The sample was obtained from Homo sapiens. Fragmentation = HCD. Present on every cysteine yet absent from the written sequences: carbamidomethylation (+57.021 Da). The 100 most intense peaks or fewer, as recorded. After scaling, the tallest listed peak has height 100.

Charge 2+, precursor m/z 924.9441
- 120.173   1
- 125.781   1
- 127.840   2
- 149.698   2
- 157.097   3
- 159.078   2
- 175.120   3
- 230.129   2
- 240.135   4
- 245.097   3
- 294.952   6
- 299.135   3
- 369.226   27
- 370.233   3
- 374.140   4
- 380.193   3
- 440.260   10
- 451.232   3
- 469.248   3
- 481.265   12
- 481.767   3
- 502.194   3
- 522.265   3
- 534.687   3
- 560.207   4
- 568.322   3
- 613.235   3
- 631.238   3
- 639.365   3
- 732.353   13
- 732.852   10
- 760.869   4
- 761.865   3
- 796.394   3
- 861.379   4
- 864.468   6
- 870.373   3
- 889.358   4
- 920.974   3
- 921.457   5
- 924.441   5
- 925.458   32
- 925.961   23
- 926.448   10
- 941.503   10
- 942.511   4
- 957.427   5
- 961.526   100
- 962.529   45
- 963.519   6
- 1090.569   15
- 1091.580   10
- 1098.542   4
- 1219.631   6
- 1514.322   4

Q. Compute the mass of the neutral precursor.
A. From (m/z − 1.00728) × 2 we get 1847.874 Da.

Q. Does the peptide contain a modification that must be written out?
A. Yes, the following: oxidation on M6.

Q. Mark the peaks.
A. y1 +R = 175.120; y3 +PP = 369.226; y4 +A = 440.260; y5 +Q = 568.322; y6 +A = 639.365; y8 +PQ = 864.468; y9 +P = 961.526; y9++ = 481.265; y10 +E = 1090.569; y13++ +PM(+15.99)E = 732.353; y14++ +G = 760.869; y15++ +A = 796.394; a2 = 230.129; int PM(+15.99) = 245.097; int PM(+15.99)E = 374.140; int PPQAQ = 522.265; y9++ 13C = 481.767; y13++ 13C = 732.852; y9 13C = 962.529; y10 13C = 1091.580

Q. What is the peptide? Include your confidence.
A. AWAGPM(+15.99)EEPPQAQAPPR
P(correct): 0.99

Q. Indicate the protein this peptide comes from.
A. Drebrin (DBN1, Q16643), residues 396 to 412.

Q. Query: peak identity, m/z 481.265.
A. m/z 481.265 is y9++: the last 9 residues (PPQAQAPPR), charge 2+.

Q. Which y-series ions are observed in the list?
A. y1, y3, y4, y5, y6, y8, y9, y10, y13, y14 and y15.

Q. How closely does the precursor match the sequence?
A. Using the theoretical m/z of 924.9385, one obtains an error of +6.0 ppm.